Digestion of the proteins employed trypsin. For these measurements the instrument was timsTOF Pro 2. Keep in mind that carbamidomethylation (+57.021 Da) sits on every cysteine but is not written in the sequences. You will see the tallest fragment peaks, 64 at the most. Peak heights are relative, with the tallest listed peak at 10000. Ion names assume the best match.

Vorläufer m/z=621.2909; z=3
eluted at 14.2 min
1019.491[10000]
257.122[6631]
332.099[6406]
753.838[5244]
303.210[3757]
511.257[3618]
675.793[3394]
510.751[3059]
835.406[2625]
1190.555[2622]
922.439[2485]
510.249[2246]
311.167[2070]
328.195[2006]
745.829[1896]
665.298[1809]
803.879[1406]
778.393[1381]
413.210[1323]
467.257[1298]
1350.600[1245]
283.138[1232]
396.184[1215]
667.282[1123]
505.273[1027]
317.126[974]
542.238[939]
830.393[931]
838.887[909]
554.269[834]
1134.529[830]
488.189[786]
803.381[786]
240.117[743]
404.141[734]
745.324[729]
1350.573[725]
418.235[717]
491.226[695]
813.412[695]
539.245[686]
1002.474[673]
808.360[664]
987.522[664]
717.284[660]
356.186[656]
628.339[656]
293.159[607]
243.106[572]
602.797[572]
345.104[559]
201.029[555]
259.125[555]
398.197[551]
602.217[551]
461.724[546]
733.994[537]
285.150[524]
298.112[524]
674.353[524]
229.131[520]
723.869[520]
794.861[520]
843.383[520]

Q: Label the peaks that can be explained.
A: {"303.21": "y2 +KR", "418.24": "y3 +D", "505.27": "y4 +S", "665.30": "y5 +C", "778.39": "y6 +L", "835.41": "y7 +G", "922.44": "y8 +S", "461.72": "y8^2", "1019.49": "y9 +P", "510.25": "y9^2", "1190.56": "y11 +GN", "1350.60": "y12 +C", "675.79": "y12^2", "753.84": "y14^2 +GV", "803.38": "y15^2 +V", "838.89": "y16^2 +A", "257.12": "b3 +ANA", "356.19": "b4 +V", "413.21": "b5 +G", "843.38": "b9", "1002.47": "y9-NH3", "667.28": "y12-NH3^2", "745.32": "y14-NH3^2", "794.86": "y15-NH3^2", "830.39": "y16-NH3^2", "396.18": "b5-NH3", "229.13": "a3", "328.20": "a4", "317.13": "internal GVC", "332.10": "internal CGN", "803.88": "y15^2+i"}

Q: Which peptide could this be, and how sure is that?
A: ANAVGVCGNPSGLCSDKR (confident)

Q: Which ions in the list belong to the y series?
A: y2, y3, y4, y5, y6, y7, y8, y9, y11, y12, y14, y15 and y16.